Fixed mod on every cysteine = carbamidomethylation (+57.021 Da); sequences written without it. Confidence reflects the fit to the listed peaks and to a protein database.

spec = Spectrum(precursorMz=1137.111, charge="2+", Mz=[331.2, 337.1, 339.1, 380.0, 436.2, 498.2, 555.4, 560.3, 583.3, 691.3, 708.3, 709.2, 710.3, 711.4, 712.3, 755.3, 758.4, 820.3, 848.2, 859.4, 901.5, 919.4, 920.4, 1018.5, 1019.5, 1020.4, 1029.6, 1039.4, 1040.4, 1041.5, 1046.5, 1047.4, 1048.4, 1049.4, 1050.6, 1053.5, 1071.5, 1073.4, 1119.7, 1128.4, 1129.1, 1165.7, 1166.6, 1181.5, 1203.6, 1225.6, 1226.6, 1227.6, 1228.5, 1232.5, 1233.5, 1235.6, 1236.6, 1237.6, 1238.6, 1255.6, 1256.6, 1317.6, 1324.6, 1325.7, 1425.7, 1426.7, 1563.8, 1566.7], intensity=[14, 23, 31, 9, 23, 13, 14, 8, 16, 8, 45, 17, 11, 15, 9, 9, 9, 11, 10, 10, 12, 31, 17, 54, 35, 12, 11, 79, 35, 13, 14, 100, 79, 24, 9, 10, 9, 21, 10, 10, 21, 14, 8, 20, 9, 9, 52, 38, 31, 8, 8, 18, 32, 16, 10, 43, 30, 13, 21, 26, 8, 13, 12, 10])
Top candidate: AQHVFQHAVPQEGK[Label:13C(6)15N(2)]PITNQK[Label:13C(6)15N(2)]
Assignment confidence: 99%
Other candidates: nothing close
PTMs: a heavy SILAC label on K14 and a heavy SILAC label on K20
Share of listed intensity explained: 39%
From protein: Bleomycin hydrolase (BLMH, Q13867)
Order not fixed by the main ion series: A1-H3, P10-E12, G13-K14, P15-I16, T17-K20
Peak labels: 337.1 [b3+], 380.0 [y3-NH3+], 436.2 [b4+], 498.2 [y4+], 583.3 [b5+], 691.3 [y6-NH3+], 708.3 [y6+], 709.2 [y6+ iso1], 711.4 [b6+], 712.3 [b6+ iso1], 820.3 [a7+], 848.2 [b7+], 901.5 [y8+], 919.4 [b8+], 920.4 [b8+ iso1], 1018.5 [b9+], 1019.5 [b9+ iso1], 1225.6 [b11-H2O+], 1226.6 [b11-NH3+], 1227.6 [b11-NH3+ iso1], 1255.6 [y11+], 1256.6 [y11+ iso1], 1425.7 [y13+]

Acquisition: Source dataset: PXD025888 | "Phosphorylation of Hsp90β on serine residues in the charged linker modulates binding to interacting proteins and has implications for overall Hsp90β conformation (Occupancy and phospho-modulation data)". Sampled organism(s): Homo sapiens. Acquired on Orbitrap Fusion. Fragment tolerance: 0.5 m/z.